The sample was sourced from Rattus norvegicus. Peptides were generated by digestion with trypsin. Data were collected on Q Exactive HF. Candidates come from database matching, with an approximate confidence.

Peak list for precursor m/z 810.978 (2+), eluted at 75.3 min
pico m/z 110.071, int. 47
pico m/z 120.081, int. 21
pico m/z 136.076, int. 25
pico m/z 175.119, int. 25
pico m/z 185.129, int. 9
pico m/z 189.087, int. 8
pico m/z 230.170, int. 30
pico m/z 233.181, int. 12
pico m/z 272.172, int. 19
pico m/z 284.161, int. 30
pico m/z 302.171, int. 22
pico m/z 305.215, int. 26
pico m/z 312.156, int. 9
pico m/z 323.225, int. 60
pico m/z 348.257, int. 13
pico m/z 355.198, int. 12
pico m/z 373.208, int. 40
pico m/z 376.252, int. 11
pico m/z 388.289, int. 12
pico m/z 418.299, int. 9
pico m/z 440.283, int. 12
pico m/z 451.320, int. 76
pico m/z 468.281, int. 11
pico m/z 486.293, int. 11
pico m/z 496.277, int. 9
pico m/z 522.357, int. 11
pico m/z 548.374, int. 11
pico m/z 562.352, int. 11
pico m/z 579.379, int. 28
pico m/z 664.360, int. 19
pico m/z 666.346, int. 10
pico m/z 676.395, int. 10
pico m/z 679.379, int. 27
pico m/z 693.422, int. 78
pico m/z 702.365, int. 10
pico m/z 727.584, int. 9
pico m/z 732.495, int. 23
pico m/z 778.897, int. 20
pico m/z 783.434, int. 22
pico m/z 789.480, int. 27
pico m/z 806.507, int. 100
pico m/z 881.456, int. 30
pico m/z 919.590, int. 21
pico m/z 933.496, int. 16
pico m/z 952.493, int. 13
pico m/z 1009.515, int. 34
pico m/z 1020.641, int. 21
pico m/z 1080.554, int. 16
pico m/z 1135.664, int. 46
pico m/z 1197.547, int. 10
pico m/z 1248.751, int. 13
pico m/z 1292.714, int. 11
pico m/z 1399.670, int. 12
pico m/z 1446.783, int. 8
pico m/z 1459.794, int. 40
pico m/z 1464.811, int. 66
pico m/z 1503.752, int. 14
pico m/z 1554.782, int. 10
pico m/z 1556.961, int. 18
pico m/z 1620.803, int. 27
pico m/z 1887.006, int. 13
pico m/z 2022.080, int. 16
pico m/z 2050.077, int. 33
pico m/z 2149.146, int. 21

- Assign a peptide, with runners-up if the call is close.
  * TSIAIDTIINQK(+304.21), probability 99%

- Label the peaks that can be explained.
  451.32 y1, 579.38 y2, 693.42 y3, 806.51 y4, 919.59 y5, 1020.64 y6, 1135.66 y7, 1248.75 y8, 189.09 b2, 302.17 b3, 373.21 b4, 486.29 b5, 702.37 b7, 562.35 y2-NH3, 676.40 y3-NH3, 789.48 y4-NH3, 284.16 b3-H2O, 355.20 b4-H2O, 468.28 b5-H2O, 305.22 whole tag

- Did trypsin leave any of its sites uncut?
  Missed sites: 0.

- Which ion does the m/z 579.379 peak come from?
  That's y2 at m/z 579.379, in other words the last 2 residues (QK), charge 1+.